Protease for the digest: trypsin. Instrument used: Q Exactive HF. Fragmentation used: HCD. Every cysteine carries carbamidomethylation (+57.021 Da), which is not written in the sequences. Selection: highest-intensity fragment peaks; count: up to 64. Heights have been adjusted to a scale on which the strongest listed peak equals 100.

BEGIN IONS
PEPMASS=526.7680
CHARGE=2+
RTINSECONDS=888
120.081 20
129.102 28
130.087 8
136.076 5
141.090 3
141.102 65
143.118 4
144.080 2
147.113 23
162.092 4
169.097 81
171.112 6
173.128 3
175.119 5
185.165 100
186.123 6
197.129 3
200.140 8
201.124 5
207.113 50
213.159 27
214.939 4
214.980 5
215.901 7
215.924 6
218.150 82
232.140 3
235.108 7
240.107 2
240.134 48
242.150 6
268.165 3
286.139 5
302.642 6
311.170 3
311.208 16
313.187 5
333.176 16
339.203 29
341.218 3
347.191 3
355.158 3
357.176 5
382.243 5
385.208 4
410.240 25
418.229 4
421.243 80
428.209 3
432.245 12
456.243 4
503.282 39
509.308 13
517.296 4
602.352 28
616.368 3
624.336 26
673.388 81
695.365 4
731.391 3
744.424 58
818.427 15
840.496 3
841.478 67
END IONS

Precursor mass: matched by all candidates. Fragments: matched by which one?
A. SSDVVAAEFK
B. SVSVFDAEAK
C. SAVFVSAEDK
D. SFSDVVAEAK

Which one? D, SFSDVVAEAK.

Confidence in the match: high
Labelled peaks: 120.081 -> immonium F | 129.102 -> y1-H2O | 130.087 -> y1-NH3 | 147.113 -> y1 | 200.140 -> y2-H2O | 201.124 -> y2-NH3 | 207.113 -> a2 | 218.150 -> y2 | 235.108 -> b2 | 347.191 -> y3 | 418.229 -> y4 | 517.296 -> y5 | 616.368 -> y6 | 731.391 -> y7 | 818.427 -> y8